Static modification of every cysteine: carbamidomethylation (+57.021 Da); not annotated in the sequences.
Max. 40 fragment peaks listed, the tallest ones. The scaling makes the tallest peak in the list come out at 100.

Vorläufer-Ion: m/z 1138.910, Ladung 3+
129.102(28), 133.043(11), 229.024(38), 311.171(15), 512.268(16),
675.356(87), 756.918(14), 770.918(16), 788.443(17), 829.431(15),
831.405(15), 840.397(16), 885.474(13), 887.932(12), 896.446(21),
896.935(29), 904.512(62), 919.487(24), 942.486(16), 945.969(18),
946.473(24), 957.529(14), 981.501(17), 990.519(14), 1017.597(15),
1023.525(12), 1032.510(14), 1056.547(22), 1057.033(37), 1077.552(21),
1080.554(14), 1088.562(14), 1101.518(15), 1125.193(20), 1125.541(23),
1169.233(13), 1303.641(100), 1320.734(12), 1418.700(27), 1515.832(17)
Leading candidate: KLSEEELKQLENVLDDLDPESAMLPAGFRQ
P(correct): 0.90
Close rivals: none found
Modified residues: none; Theoretical neutral mass: 3413.7025 Da; Matched intensity: 37%; Cleavages seen: 10 of 29; Protein match: Tropomodulin-2 (TMOD2, Q9NZR1); Location: 23-52; Precursor neutral mass: 3413.708 Da; Stretches of unproven order: K1-L7, Q9-V13, L14-D16, L17-D18, P19-E20, P25-Q30
Fragment ions: 675.356 y6 | 770.918 b13^2+ | 788.443 y7 | 829.431 b7 | 919.487 y8 | 942.486 b16^2+ | 957.529 b8 | 990.519 y9 | 1056.547 b18^2+ | 1077.552 y10 | 1303.641 y12

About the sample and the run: The sample was sourced from Homo sapiens. Conditions of this sample: material: frontal cortex; clinical group: Alzheimer's disease. The enzyme used for digestion was Lys-N. Fragmentation: HCD; instrument: Orbitrap Eclipse.